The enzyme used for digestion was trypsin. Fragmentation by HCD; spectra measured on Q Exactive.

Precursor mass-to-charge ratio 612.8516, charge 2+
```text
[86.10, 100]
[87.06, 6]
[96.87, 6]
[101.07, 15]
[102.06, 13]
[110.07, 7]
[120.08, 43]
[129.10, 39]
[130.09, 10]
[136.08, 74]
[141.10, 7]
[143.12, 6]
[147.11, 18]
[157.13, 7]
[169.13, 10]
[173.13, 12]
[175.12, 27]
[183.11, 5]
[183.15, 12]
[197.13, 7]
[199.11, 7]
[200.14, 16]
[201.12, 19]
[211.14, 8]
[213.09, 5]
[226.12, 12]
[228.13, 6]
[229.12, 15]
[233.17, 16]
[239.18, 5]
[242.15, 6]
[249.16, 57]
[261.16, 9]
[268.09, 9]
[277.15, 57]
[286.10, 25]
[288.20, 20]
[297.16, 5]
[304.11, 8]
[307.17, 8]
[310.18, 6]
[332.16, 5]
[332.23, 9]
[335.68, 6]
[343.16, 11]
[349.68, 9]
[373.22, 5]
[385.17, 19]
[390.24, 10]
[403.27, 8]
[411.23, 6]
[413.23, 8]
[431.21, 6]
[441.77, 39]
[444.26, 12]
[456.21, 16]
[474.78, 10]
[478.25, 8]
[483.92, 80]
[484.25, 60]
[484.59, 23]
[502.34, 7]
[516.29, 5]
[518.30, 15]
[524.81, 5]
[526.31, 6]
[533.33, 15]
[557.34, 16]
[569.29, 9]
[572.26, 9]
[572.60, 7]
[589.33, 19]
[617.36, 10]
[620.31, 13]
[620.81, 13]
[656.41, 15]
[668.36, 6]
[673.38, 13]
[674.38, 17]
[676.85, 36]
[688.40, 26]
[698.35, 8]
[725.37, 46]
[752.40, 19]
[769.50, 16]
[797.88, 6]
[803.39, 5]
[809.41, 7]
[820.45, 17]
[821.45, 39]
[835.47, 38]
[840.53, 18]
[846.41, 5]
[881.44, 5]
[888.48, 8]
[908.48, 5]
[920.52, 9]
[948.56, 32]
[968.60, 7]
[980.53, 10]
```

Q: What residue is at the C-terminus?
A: The residue is lysine (K).

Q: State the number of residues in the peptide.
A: Length: 10 residues.

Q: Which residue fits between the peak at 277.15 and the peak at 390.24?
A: Delta = 113.09; match: leucine or isoleucine (L/I) (residue mass 113.08).

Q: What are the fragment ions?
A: imm. L/I 86.10 | imm. F 120.08 | y1-H2O 129.10 | y1-NH3 130.09 | imm. Y 136.08 | y1 147.11 | a2 249.16 | b2 277.15 | y2 332.23 | b3 390.24 | y3 403.27 | y8^2 474.78 | y4 502.34 | y5 617.36 | y6 688.40 | y7 835.47 | y8 948.56

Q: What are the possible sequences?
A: YLLFADVAK[+57.0215]K
Estimated probability: 0.90

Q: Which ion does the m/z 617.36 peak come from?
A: mz=617.36; ion=y5; description=the last 5 residues (DVAKK), charge 1+

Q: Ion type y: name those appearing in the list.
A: y1, y2, y3, y4, y5, y6, y7 and y8.